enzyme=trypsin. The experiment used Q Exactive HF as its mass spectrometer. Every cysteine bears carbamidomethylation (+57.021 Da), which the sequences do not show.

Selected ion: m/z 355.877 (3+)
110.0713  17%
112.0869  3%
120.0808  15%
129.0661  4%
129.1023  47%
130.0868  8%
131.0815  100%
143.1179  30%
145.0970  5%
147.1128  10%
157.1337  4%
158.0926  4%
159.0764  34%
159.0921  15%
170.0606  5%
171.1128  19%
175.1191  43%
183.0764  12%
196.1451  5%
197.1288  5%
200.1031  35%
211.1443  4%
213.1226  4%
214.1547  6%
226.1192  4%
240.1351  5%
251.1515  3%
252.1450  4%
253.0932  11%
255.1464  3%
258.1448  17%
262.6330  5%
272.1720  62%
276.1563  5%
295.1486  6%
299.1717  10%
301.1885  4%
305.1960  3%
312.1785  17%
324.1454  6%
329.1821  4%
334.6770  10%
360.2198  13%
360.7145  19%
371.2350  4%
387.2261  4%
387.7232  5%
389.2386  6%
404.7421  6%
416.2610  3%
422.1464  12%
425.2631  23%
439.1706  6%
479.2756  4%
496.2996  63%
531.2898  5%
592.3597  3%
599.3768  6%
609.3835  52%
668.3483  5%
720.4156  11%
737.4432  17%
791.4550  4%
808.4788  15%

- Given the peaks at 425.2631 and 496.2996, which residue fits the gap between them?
  The match is alanine (A): gap 71.0365, residue mass 71.0371.

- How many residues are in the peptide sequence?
  10 residues.

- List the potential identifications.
  SAVAQIALHR
Probability correct: 99%

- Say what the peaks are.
  a2 (131.08), y4 (496.30), y5 (609.38), y1 (175.12), internal AQ (200.10), b2 (159.08), internal AV-28 (143.12), y3 (425.26), y6-17(2+) (360.71), internal AV (171.11), immonium H (110.07), y6 (737.44), y2 (312.18), b3 (258.14), y7 (808.48), y6-17 (720.42), internal VAQ (299.17), y7(2+) (404.74), y2-17 (295.15), b3-18 (240.14), b4 (329.18), y7-17 (791.46), y1-17 (158.09), a4 (301.19), y4-17 (479.28), y5(2+) (305.20), y5-17 (592.36), internal LH (251.15), immonium R-17 (112.09)

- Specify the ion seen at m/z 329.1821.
  Ion: b4. m/z: 329.1821. Corresponds to the first 4 residues (SAVA), charge 1+.

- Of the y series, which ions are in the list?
  y1, y2, y3, y4, y5, y6 and y7.

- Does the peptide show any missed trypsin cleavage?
  No.

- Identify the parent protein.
  Semaphorin-3B (SEMA3B, Q13214), residues 506 to 515.